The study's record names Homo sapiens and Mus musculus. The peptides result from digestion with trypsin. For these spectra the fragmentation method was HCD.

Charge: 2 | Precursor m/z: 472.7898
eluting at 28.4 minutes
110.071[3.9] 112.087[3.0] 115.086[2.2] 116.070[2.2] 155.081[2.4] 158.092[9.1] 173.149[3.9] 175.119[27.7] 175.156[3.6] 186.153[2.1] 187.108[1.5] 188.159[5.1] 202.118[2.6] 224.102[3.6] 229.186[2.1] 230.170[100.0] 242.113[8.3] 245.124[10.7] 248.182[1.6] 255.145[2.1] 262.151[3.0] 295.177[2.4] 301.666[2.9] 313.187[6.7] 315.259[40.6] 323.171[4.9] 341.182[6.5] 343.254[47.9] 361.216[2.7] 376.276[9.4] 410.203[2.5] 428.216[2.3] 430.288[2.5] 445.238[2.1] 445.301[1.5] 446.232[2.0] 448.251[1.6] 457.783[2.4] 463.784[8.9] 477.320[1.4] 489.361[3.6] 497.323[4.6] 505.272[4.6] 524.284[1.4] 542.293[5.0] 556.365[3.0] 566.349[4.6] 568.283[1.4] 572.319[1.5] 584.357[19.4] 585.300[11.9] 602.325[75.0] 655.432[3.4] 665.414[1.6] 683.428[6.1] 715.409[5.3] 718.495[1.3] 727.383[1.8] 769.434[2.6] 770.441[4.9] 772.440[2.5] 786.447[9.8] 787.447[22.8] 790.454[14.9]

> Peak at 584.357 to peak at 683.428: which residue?
Gap of 99.071 observed, consistent with residue mass 99.068 for valine (V).

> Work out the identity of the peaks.
intact tag	230.170
y6	602.325
b1	343.254
a1	315.259
y1	175.119
b4	584.357
y6-NH3	585.300
y2-NH3	245.124
y1-NH3	158.092
parent-H2O 2+	463.784
internal PGS	242.113
internal PGSV	341.182
b5	683.428
b4-H2O	566.349
y5	505.272
b3	497.323
internal PGS-H2O	224.102
a5	655.432
y2	262.151
a4	556.365
R-NH3 immonium	112.087
y6 2+	301.666
y3	361.216
internal PG	155.081
internal PGSVS	428.216
y4	448.251
b5-H2O	665.414
internal SV	187.108

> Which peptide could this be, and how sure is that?
(tmt)-IPGSVSR [very strong]